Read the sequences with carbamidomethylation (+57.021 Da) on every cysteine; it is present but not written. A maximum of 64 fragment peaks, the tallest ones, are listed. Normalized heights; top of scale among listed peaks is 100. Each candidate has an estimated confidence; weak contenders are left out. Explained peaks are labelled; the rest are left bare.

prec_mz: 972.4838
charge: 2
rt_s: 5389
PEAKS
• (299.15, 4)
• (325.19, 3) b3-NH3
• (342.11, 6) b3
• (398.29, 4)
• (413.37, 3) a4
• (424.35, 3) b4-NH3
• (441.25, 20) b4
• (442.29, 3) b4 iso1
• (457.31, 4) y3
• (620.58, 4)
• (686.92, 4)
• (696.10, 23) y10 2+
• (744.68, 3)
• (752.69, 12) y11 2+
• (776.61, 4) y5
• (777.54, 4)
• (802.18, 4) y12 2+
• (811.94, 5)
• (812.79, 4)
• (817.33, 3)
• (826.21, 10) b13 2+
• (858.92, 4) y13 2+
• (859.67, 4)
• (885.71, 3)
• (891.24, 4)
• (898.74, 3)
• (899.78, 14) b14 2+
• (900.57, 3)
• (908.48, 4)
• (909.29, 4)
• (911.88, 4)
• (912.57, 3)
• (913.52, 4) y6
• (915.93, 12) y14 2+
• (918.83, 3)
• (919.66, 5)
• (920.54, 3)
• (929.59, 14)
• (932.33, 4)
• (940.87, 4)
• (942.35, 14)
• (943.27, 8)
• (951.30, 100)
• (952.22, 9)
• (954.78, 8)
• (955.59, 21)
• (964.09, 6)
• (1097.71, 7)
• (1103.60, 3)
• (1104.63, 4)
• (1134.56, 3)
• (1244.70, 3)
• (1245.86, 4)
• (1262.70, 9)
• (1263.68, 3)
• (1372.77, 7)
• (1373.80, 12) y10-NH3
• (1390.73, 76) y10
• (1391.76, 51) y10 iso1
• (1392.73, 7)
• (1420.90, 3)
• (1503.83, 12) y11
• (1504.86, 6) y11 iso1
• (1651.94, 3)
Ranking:
1. [Carbamyl]-ALNVIPCGYHRYYFK, good, 85%
2. other, speculative, 15%
Chemical formula: C91H130N24O22S; Bonds covered: 10 of 14; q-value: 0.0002; Observed mass: 1942.953 Da; Residues the ladder does not order: P6-Y9, R11-Y12

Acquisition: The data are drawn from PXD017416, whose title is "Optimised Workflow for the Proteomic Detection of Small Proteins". Sample species: Bacillus subtilis subsp. subtilis str. 168. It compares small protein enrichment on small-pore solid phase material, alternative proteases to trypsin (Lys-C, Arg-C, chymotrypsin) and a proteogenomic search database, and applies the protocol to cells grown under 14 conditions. Sample conditions: strain: 168 trp+; material: cells; extract: Lys-C digest; method: LTQ Orbitrap Elite, CID. For digestion, trypsin was used. Fragment ions were generated by CID. Low-resolution MS/MS; allow 0.5 m/z on fragment masses.